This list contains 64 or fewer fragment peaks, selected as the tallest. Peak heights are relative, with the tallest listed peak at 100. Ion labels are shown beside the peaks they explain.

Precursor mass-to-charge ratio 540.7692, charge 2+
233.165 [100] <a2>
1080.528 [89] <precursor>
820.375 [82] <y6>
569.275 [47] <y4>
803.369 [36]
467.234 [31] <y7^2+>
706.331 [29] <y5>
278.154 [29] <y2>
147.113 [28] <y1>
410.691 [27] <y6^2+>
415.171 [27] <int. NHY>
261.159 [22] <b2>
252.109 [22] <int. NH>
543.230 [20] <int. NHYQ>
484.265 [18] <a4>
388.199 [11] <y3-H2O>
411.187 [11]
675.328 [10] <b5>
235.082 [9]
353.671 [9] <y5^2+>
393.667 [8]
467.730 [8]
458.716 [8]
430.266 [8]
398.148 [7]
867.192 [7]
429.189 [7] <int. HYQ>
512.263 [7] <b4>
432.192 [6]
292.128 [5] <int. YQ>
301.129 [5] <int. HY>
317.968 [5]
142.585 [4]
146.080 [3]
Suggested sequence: FLNHYQMK
Estimated probability: 0.99
Formula: C50H73N13O12S; Precursor mass error: +1.5 ppm; Backbone bonds with an ion: 7 of 7; Protein: Heterogeneous nuclear ribonucleoprotein L (HNRNPL, P14866); Protein positions: 561-568; Species: Homo sapiens; Peptide ends: one end was not made by the enzyme; Stretches of unproven order: none

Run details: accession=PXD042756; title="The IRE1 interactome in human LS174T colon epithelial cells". The specimen is from Homo sapiens. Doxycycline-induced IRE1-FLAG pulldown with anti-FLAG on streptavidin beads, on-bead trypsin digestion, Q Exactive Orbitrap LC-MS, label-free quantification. Recorded for this sample: strain: LS174T; material: colon epithelial cell line. The protease used was trypsin. Data were collected on Q Exactive. Charge deconvolution was applied to those fragments whose charge was readable.